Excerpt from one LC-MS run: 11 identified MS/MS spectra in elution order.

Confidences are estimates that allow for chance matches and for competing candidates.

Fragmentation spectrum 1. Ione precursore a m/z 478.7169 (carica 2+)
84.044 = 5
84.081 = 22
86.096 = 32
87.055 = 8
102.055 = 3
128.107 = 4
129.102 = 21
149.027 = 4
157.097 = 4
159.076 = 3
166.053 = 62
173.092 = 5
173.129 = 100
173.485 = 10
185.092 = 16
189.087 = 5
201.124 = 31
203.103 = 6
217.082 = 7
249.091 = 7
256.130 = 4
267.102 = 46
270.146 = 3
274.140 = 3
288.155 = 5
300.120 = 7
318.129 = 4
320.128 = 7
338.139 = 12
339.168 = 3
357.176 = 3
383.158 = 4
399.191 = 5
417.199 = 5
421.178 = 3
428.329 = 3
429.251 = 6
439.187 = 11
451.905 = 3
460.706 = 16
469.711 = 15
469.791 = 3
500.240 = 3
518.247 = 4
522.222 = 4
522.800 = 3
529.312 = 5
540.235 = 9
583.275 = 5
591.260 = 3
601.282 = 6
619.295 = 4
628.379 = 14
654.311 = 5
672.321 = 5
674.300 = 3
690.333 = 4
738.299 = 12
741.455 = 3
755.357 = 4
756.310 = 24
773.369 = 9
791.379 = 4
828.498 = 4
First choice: SLSETTATM(+15.99) 0.99
Identified fragments: 84.044 -> immonium E-H2O; 86.096 -> immonium L/I; 102.055 -> immonium E; 166.053 -> y1; 173.092 -> internal TA; 173.129 -> a2; 189.087 -> internal SE-CO; 201.124 -> b2; 203.103 -> y2-CH4SO; 217.082 -> internal SE; 249.091 -> y2-H2O; 267.102 -> y2; 270.146 -> b3-H2O; 274.140 -> y3-CH4SO; 288.155 -> b3; 300.120 -> internal SET-H2O; 318.129 -> internal SET; 320.128 -> y3-H2O; 338.139 -> y3; 399.191 -> b4-H2O; 417.199 -> b4; 421.178 -> y4-H2O; 439.187 -> y4; 469.711 -> prec-H2O 2+; 500.240 -> b5-H2O; 518.247 -> b5; 522.222 -> y5-H2O; 540.235 -> y5; 601.282 -> b6-H2O; 619.295 -> b6; 672.321 -> b7-H2O; 690.333 -> b7; 738.299 -> y7-H2O; 756.310 -> y7; 773.369 -> b8-H2O; 791.379 -> b8

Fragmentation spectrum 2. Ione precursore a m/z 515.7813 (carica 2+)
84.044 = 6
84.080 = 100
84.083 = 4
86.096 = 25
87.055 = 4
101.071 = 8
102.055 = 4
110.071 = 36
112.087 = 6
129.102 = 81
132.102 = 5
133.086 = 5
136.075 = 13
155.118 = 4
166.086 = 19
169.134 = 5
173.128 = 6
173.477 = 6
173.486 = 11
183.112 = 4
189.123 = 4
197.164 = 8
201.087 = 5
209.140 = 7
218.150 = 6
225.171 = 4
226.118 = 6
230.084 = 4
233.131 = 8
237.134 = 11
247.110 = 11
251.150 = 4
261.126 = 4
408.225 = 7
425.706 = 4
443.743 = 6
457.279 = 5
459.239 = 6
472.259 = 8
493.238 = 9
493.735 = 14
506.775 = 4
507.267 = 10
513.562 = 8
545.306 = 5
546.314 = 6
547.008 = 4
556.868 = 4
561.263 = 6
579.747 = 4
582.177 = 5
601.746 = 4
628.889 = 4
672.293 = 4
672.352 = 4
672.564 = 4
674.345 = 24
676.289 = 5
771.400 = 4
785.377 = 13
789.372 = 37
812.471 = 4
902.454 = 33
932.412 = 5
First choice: KLDEREAGI 0.99
Identified fragments: 84.044 -> immonium E-H2O; 84.080 -> immonium K-NH3; 86.096 -> immonium L/I; 102.055 -> immonium E; 112.087 -> immonium R-NH3; 132.102 -> y1; 189.123 -> y2; 506.775 -> prec-H2O 2+; 507.267 -> prec-NH3 2+; 545.306 -> y5; 674.345 -> y6; 771.400 -> b6; 789.372 -> y7; 902.454 -> y8

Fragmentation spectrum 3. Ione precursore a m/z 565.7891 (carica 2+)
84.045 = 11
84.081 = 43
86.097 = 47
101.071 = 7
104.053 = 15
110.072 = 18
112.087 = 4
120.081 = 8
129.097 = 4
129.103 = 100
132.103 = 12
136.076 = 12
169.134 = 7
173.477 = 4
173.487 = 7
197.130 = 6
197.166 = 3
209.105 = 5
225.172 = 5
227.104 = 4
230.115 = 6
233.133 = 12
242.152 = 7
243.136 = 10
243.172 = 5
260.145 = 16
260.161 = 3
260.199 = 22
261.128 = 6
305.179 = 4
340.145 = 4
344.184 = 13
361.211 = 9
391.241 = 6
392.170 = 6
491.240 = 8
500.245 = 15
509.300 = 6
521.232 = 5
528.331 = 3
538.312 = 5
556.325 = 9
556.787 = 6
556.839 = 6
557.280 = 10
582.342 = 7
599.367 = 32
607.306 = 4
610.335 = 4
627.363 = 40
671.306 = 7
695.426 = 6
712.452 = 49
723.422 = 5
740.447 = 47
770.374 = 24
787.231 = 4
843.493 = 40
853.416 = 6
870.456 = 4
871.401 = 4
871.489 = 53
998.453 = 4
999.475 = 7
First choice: M(+15.99)LMAHAVTQL 0.98
Identified fragments: 84.045 -> immonium Q-NH3; 86.097 -> immonium L/I; 101.071 -> immonium Q; 104.053 -> immonium M; 110.072 -> immonium H; 132.103 -> y1; 197.130 -> b2-CH4SO; 233.133 -> a2; 242.152 -> y2-H2O; 243.136 -> y2-NH3; 260.161 -> y2; 261.128 -> b2; 340.145 -> internal MAH; 344.184 -> y3-NH3; 361.211 -> y3; 392.170 -> b3; 491.240 -> b9-H2O 2+; 500.245 -> b9 2+; 556.787 -> prec-H2O 2+; 557.280 -> prec-NH3 2+; 607.306 -> b6-CH4SO; 671.306 -> b6; 770.374 -> b7; 853.416 -> b8-H2O; 870.456 -> y8; 999.475 -> b9
Probable second peptide in the scan: RLAAGSAIMKL (2+), giving 260.199 -> y2; 391.241 -> y3; 556.325 -> b6; 627.363 -> b7; 740.447 -> b8; 871.489 -> b9

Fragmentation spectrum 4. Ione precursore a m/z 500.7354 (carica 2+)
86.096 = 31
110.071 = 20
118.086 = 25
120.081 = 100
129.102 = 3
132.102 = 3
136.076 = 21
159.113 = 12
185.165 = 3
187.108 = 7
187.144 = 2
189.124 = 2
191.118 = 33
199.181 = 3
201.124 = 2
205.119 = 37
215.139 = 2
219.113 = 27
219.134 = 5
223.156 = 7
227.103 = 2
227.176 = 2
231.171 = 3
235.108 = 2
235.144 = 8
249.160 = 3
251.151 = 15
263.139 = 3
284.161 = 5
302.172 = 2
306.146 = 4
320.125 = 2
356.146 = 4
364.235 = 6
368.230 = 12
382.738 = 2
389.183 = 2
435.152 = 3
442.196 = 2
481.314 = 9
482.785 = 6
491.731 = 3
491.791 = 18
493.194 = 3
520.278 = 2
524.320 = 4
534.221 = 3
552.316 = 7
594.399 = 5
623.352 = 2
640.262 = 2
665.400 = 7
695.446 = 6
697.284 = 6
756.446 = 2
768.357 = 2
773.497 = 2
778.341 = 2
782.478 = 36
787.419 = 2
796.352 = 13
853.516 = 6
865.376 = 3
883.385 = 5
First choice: YVDDFGVSV 0.99
Identified fragments: 118.086 -> y1; 120.081 -> immonium F; 136.076 -> immonium Y; 187.108 -> y2-H2O; 205.119 -> y2; 235.144 -> a2; 263.139 -> b2; 320.125 -> internal DFG; 435.152 -> internal DDFG; 491.731 -> prec-H2O 2+; 493.194 -> b4; 640.262 -> b5; 697.284 -> b6; 768.357 -> a7; 778.341 -> b7-H2O; 796.352 -> b7; 865.376 -> b8-H2O; 883.385 -> b8
Probable second peptide in the scan: FASTILHLV (2+), giving 219.113 -> b2; 231.171 -> y2; 306.146 -> b3; 368.230 -> y3; 481.314 -> y4; 520.278 -> b5; 594.399 -> y5; 695.446 -> y6; 782.478 -> y7; 853.516 -> y8

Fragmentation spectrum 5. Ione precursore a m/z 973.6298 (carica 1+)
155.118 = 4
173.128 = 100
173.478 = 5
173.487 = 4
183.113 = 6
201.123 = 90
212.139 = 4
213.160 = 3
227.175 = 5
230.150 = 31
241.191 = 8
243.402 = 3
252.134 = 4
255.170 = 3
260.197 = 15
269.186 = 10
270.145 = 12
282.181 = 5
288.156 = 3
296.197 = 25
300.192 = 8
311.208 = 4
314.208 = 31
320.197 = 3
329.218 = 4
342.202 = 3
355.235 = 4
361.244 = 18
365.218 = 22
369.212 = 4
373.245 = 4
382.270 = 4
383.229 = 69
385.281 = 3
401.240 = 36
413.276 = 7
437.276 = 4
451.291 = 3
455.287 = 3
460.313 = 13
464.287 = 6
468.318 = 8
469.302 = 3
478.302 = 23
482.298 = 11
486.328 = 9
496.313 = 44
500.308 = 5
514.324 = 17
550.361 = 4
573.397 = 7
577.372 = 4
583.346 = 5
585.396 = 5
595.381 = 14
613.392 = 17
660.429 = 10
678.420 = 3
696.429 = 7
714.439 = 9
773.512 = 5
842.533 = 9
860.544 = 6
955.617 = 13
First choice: SILSLVTKI 0.99
Identified fragments: 173.128 -> a2; 201.123 -> b2; 212.139 -> internal TK-H2O; 213.160 -> internal LV; 227.175 -> internal IL; 230.150 -> internal TK; 260.197 -> y2; 282.181 -> internal SLV-H2O; 300.192 -> internal SLV; 311.208 -> internal VTK-H2O; 314.208 -> b3; 329.218 -> internal VTK; 361.244 -> y3; 373.245 -> a4; 383.229 -> b4-H2O; 401.240 -> b4; 413.276 -> internal LSLV; 460.313 -> y4; 486.328 -> a5; 496.313 -> b5-H2O; 514.324 -> b5; 573.397 -> y5; 585.396 -> a6; 595.381 -> b6-H2O; 613.392 -> b6; 660.429 -> y6; 696.429 -> b7-H2O; 714.439 -> b7; 773.512 -> y7; 842.533 -> b8; 955.617 -> prec-H2O

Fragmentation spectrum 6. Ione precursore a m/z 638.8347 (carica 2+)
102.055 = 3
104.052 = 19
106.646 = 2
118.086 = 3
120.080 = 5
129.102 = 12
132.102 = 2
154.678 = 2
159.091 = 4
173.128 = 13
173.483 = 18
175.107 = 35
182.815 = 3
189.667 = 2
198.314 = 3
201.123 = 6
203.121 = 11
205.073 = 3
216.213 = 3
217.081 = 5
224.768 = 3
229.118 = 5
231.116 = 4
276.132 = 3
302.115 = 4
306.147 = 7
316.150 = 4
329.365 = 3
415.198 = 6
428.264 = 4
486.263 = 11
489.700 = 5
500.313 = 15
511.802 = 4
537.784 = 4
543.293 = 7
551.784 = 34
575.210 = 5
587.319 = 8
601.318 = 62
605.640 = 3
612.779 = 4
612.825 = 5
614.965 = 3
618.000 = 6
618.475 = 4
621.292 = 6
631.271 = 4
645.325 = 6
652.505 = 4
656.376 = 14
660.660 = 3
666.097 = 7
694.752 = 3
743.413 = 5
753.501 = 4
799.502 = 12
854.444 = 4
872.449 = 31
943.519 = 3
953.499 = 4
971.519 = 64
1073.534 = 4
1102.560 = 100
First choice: KLWDISEVMVG 0.99
Identified fragments: 102.055 -> immonium E; 104.052 -> immonium M; 159.091 -> immonium W; 173.128 -> internal IS-CO; 175.107 -> y2; 201.123 -> internal IS; 203.121 -> internal VM-CO; 217.081 -> internal SE; 229.118 -> internal DI; 231.116 -> internal VM; 302.115 -> internal WD; 306.147 -> y3; 316.150 -> internal DIS; 415.198 -> internal LWD; 428.264 -> b3; 486.263 -> b8 2+; 543.293 -> b4; 551.784 -> b9 2+; 601.318 -> b10 2+; 621.292 -> y6; 656.376 -> b5; 743.413 -> b6; 854.444 -> b7-H2O; 872.449 -> b7; 943.519 -> a8; 953.499 -> b8-H2O; 971.519 -> b8; 1102.560 -> b9

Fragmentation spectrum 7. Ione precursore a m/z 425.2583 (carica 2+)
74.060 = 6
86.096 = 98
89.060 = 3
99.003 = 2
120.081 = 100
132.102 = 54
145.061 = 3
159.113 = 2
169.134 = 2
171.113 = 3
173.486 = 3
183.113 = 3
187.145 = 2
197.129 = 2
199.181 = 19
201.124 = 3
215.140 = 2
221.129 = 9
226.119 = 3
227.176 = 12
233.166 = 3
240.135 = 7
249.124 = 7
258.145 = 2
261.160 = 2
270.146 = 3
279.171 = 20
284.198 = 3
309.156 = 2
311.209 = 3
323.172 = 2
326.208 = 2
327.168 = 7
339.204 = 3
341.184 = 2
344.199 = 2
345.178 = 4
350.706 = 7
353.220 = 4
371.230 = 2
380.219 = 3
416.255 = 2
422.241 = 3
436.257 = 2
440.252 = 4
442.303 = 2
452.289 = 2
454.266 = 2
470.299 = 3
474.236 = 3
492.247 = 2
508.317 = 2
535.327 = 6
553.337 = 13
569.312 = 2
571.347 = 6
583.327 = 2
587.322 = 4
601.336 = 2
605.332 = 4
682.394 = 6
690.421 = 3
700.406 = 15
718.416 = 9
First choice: ILGSVTFL 0.90
Identified fragments: 74.060 -> immonium T; 86.096 -> immonium L/I; 120.081 -> immonium F; 132.102 -> y1; 145.061 -> internal GS; 171.113 -> internal LG; 183.113 -> internal VT-H2O; 199.181 -> a2; 201.124 -> internal VT; 221.129 -> internal TF-CO; 227.176 -> b2; 240.135 -> internal LGS-H2O; 249.124 -> internal TF; 258.145 -> internal LGS; 261.160 -> y2-H2O; 279.171 -> y2; 284.198 -> b3; 345.178 -> internal GSVT; 353.220 -> b4-H2O; 371.230 -> b4; 380.219 -> y3; 416.255 -> prec-H2O 2+; 442.303 -> a5; 452.289 -> b5-H2O; 470.299 -> b5; 553.337 -> b6-H2O; 571.347 -> b6; 605.332 -> y6-H2O; 690.421 -> a7; 700.406 -> b7-H2O; 718.416 -> b7

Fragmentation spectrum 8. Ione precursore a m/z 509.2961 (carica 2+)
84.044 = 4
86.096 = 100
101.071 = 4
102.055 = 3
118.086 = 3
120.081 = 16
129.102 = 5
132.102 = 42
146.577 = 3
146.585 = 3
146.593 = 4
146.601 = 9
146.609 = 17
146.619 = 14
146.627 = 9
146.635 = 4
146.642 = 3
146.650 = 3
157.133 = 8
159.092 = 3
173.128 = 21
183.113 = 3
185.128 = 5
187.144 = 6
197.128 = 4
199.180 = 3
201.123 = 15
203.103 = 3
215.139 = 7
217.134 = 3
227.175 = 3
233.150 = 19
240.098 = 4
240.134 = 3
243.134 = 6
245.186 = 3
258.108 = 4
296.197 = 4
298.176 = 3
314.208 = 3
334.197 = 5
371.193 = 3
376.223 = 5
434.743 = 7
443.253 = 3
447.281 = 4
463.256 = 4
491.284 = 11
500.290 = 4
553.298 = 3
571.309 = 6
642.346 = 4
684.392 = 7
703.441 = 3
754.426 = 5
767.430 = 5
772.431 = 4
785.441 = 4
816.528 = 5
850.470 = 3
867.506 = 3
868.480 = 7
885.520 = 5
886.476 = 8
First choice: LSIEQLTTL 0.99
Identified fragments: 84.044 -> immonium E-H2O; 86.096 -> immonium L/I; 101.071 -> immonium Q; 102.055 -> immonium E; 132.102 -> y1; 173.128 -> a2; 183.113 -> b2-H2O; 201.123 -> b2; 203.103 -> internal TT; 215.139 -> y2-H2O; 233.150 -> y2; 240.098 -> internal EQ-H2O; 243.134 -> internal IE; 258.108 -> internal EQ; 296.197 -> b3-H2O; 314.208 -> b3; 334.197 -> y3; 371.193 -> internal IEQ; 443.253 -> b4; 447.281 -> y4; 500.290 -> prec-H2O 2+; 553.298 -> b5-H2O; 571.309 -> b5; 684.392 -> b6; 767.430 -> b7-H2O; 785.441 -> b7; 868.480 -> b8-H2O

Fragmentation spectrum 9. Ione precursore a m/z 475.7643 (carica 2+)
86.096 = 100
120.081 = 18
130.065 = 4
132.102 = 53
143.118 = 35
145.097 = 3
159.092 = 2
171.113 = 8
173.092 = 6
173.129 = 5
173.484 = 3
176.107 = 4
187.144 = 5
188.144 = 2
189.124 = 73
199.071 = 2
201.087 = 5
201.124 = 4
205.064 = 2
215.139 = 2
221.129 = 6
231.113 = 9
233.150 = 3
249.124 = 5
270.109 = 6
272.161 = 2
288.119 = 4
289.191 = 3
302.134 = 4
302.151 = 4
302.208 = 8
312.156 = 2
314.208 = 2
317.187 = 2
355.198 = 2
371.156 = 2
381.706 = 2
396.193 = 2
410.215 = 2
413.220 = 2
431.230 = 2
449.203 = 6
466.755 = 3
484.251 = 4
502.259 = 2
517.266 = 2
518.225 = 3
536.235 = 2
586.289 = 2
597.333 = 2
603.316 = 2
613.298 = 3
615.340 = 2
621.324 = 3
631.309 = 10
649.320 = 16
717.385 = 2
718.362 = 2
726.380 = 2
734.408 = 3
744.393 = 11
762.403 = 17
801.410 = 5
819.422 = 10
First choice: FTAESLIGL 0.99
Identified fragments: 86.096 -> immonium L/I; 120.081 -> immonium F; 132.102 -> y1; 145.097 -> internal TA-CO; 171.113 -> y2-H2O; 173.092 -> internal TA; 173.129 -> internal SL-CO; 189.124 -> y2; 201.087 -> internal AE; 201.124 -> internal SL; 221.129 -> a2; 231.113 -> b2-H2O; 249.124 -> b2; 270.109 -> internal AES-H2O; 288.119 -> internal AES; 302.134 -> internal TAE; 302.151 -> b3-H2O; 302.208 -> y3; 314.208 -> internal SLI; 449.203 -> b4; 466.755 -> prec-H2O 2+; 518.225 -> b5-H2O; 536.235 -> b5; 621.324 -> a6; 631.309 -> b6-H2O; 649.320 -> b6; 734.408 -> a7; 744.393 -> b7-H2O; 762.403 -> b7; 801.410 -> b8-H2O; 819.422 -> b8

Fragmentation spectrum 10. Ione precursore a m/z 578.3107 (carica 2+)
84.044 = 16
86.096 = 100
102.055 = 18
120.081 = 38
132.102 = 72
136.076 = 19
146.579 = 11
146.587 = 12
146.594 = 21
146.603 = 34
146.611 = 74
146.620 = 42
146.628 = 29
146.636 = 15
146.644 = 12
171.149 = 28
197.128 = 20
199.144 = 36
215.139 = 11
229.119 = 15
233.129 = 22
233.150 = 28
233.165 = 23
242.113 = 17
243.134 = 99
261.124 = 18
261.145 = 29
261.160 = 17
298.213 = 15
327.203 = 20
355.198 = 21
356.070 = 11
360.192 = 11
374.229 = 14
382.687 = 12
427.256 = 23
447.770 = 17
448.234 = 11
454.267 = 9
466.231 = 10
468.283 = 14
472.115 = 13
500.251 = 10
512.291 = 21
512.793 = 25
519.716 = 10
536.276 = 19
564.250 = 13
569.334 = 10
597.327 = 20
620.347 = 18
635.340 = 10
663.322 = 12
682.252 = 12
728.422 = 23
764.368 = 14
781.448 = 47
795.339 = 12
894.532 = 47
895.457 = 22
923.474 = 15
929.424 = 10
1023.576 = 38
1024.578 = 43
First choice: FLPYVGM(+15.99)VTI 0.99
Identified fragments: 86.096 -> immonium L/I; 120.081 -> immonium F; 132.102 -> y1; 136.076 -> immonium Y; 215.139 -> y2-H2O; 233.150 -> y2; 233.165 -> a2; 261.160 -> b2; 360.192 -> internal PYV; 536.276 -> y5; 564.250 -> internal PYVGM(+15.99); 620.347 -> b5; 635.340 -> y6; 663.322 -> internal PYVGM(+15.99)V; 895.457 -> y8; 923.474 -> b8
Probable second peptide in the scan: VVVEPSGLLEL (2+), giving 199.144 -> b2; 261.145 -> y2; 298.213 -> b3; 374.229 -> y3; 427.256 -> b4; 728.422 -> y7; 781.448 -> b8; 894.532 -> b9; 1023.576 -> b10

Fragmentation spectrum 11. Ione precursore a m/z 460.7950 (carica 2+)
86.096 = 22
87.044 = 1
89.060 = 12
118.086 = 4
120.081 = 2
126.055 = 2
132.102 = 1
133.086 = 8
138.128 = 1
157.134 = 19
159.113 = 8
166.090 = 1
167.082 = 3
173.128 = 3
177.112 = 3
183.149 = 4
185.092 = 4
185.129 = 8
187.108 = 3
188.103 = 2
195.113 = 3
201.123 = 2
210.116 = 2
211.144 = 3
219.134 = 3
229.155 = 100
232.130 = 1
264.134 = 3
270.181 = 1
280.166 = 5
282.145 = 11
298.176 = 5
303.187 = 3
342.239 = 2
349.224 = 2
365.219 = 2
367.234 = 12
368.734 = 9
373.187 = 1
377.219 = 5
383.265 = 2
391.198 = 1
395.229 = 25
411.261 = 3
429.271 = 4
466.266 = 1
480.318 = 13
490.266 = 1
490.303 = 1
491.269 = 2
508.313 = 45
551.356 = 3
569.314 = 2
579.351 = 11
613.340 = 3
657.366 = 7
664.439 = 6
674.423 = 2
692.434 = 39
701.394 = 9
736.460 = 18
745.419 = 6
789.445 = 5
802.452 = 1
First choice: ALPPSLIPL 0.90
Identified fragments: 86.096 -> immonium L/I; 132.102 -> y1; 157.134 -> a2; 167.082 -> internal PS-H2O; 173.128 -> internal SL-CO; 185.092 -> internal PS; 185.129 -> b2; 195.113 -> internal PP; 201.123 -> internal SL; 211.144 -> y2-H2O; 229.155 -> y2; 264.134 -> internal PPS-H2O; 280.166 -> internal PSL-H2O; 282.145 -> internal PPS; 298.176 -> internal PSL; 342.239 -> y3; 395.229 -> internal LPPS; 411.261 -> internal PSLI; 466.266 -> b5; 508.313 -> internal PPSLI; 551.356 -> a6; 579.351 -> b6; 664.439 -> a7; 674.423 -> b7-H2O; 692.434 -> b7; 736.460 -> y7

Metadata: Source species: Homo sapiens. The sample: run type: fraction series; strain: SK-N-MC expressing HLA-A*02:01; material: cells; health: Ewing sarcoma; treatment: interferon gamma; dose: 100 IU/mL; time: 24 h; extract: HLA class I peptides (bb7.2 immunoprecipitation); fraction: 2. Note that the peptides were measured with no protease digestion. MS2 spectra: HCD, acquired on Orbitrap Fusion.